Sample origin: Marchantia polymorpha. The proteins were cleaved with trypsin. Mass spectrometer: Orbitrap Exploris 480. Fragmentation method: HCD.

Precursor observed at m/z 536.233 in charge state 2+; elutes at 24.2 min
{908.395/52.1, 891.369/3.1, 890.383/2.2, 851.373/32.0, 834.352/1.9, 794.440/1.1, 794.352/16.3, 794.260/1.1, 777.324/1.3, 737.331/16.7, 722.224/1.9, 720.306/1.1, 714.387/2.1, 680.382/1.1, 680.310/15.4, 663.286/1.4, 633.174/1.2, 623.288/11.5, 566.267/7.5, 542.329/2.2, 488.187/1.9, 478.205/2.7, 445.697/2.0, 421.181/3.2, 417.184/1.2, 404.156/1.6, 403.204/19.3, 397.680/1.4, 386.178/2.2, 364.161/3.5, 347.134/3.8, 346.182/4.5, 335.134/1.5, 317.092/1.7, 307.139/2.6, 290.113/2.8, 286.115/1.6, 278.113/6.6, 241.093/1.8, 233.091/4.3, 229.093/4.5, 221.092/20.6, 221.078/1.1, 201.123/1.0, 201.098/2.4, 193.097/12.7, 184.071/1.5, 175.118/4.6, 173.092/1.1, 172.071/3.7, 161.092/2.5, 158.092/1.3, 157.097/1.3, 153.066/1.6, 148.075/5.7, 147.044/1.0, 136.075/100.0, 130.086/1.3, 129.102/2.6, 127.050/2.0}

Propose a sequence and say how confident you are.
YGGGGGGYGGNR
Confidence: 0.99

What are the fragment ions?
| m/z | ion |
|---|---|
| 136.075 | immonium Y |
| 158.092 | y1-NH3 |
| 172.071 | int(GN) |
| 175.118 | y1 |
| 193.097 | a2 |
| 221.092 | b2 |
| 229.093 | int(GGN) |
| 278.113 | b3 |
| 307.139 | a4 |
| 335.134 | b4 |
| 346.182 | y3 |
| 386.178 | y4-NH3 |
| 397.680 | y9^2+ |
| 403.204 | y4 |
| 488.187 | b7-H2O |
| 566.267 | y5 |
| 623.288 | y6 |
| 663.286 | y7-NH3 |
| 680.310 | y7 |
| 720.306 | y8-NH3 |
| 737.331 | y8 |
| 777.324 | y9-NH3 |
| 794.352 | y9 |
| 834.352 | y10-NH3 |
| 851.373 | y10 |
| 891.369 | y11-NH3 |
| 908.395 | y11 |

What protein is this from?
RRM domain-containing protein (AXG93_3562s1000, A0A176WRZ2), residues 152 to 163 (other genes whose proteins hold it: 1).

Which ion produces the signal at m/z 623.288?
The m/z 623.288 peak is y6, meaning the last 6 residues (GYGGNR), charge 1+.